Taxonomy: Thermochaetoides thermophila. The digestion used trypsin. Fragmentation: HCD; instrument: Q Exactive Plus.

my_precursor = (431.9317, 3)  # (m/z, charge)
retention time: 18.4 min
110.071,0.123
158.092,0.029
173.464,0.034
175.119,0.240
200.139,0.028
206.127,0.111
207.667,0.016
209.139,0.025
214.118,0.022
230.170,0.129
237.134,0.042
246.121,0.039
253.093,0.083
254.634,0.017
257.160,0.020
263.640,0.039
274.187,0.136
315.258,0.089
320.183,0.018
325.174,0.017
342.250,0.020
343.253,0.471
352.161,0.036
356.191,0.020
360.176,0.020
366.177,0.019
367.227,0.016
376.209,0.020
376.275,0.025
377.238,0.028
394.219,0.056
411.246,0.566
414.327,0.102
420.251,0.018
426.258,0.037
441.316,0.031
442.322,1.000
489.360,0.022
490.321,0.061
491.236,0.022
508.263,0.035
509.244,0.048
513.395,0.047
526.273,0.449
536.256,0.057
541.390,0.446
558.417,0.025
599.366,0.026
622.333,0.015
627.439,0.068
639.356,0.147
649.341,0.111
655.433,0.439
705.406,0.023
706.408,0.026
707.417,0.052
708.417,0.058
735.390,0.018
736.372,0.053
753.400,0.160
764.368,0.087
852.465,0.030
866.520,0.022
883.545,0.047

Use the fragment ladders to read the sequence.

Given a precursor m/z of 431.9317 and a charge of 3+, the neutral mass equals 1292.773 Da.

y series, C-terminal residue first, counted from water plus a proton (19.018):
y1 175.119: +156.101 = R
y2 274.187: +99.068 = V
y3 411.246: +137.059 = H
y4 526.273: +115.027 = D
y5 639.356: +113.083 = L/I
y6 753.400: +114.044 = N
y7 852.465: +99.065 = V
What remains between the final y ion and the whole peptide (MH+)? 441.32 = tentatively L/I + V, after taking off the terminal +229.16, order unknown

b ions, from the N-terminus, starting at a proton (1.007):
b1 343.253: +342.246 = L/I with the terminal +229.16
b2 442.322: +99.069 = V
b3 541.390: +99.068 = V
b4 655.433: +114.043 = N
b6 883.545: +228.112 = tentatively D + L/I, or E + V, or M + P, order unknown
MH+ minus water minus the last b ion: 392.22 = a stretch that the mass alone does not identify

The peptide (tmt)-LVVNIDHVR is the match, with a theoretical mass of 1292.777 Da. The ladders do not distinguish L from I.

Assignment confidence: high
Assignments: y1+ 175.119 | y2+ 274.187 | y3+ 411.246 | y3++ 206.127 | y4+ 526.273 | y4++ 263.640 | y5+ 639.356 | y5++ 320.183 | y6+ 753.400 | y7+ 852.465 | b1+ 343.253 | b2+ 442.322 | b3+ 541.390 | b4+ 655.433 | b6+ 883.545 | y1-NH3+ 158.092 | y2-NH3+ 257.160 | y3-NH3+ 394.219 | y4-H2O+ 508.263 | y4-NH3+ 509.244 | y4-H2O++ 254.634 | y5-NH3+ 622.333 | y6-H2O+ 735.390 | y6-NH3+ 736.372 | b6-NH3+ 866.520 | a1+ 315.258 | a2+ 414.327 | a3+ 513.395 | a4+ 627.439 | parent-NH3+++ 426.258 | int(HV-CO) 209.139 | int(VN) 214.118 | int(HV) 237.134 | int(DH) 253.093 | int(DHV) 352.161 | int(IDH) 366.177 | imm(H) 110.071 | cleaved tag 230.170